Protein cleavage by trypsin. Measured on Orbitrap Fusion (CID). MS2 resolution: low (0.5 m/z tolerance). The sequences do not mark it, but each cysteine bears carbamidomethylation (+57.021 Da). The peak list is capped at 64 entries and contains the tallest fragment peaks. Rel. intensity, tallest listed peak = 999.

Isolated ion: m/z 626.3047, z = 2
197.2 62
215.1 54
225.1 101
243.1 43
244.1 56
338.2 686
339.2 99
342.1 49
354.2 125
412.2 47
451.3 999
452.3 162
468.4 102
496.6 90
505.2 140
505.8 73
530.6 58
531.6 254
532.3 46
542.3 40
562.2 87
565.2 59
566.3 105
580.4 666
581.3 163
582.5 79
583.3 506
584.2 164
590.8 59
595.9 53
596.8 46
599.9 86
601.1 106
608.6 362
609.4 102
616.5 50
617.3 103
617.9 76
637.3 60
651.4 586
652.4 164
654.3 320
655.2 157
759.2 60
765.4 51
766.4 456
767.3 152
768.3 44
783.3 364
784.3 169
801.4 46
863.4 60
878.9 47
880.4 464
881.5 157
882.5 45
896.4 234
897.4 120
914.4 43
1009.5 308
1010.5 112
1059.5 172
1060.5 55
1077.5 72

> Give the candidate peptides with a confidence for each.
ELENDAELYR - 99%

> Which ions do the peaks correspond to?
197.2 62 unassigned
215.1 54 a2
225.1 101 b2-H2O
243.1 43 b2
244.1 56 unassigned
338.2 686 y2
339.2 99 unassigned
342.1 49 unassigned
354.2 125 b3-H2O
412.2 47 unassigned
451.3 999 y3
452.3 162 y3 isotope
468.4 102 b4-H2O
496.6 90 unassigned
505.2 140 unassigned
505.8 73 unassigned
530.6 58 unassigned
531.6 254 unassigned
532.3 46 unassigned
542.3 40 unassigned
562.2 87 unassigned
565.2 59 unassigned
566.3 105 unassigned
580.4 666 y4
581.3 163 y4 isotope
582.5 79 unassigned
583.3 506 b5-H2O
584.2 164 unassigned
590.8 59 unassigned
595.9 53 unassigned
596.8 46 unassigned
599.9 86 unassigned
601.1 106 unassigned
608.6 362 unassigned
609.4 102 unassigned
616.5 50 unassigned
617.3 103 precursor-H2O++
617.9 76 unassigned
637.3 60 unassigned
651.4 586 y5
652.4 164 y5 isotope
654.3 320 b6-H2O
655.2 157 unassigned
759.2 60 unassigned
765.4 51 unassigned
766.4 456 y6
767.3 152 y6 isotope
768.3 44 unassigned
783.3 364 b7-H2O
784.3 169 unassigned
801.4 46 b7
863.4 60 y7-NH3
878.9 47 unassigned
880.4 464 y7
881.5 157 y7 isotope
882.5 45 unassigned
896.4 234 b8-H2O
897.4 120 unassigned
914.4 43 b8
1009.5 308 y8
1010.5 112 y8 isotope
1059.5 172 b9-H2O
1060.5 55 unassigned
1077.5 72 b9

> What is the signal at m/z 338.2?
m/z 338.2 is assigned as y2, that is, the last 2 residues (YR), charge 1+.

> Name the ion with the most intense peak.
At m/z 451.3 the ion is y3, which denotes the last 3 residues (LYR), charge 1+.

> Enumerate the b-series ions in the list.
b2, b7, b8 and b9.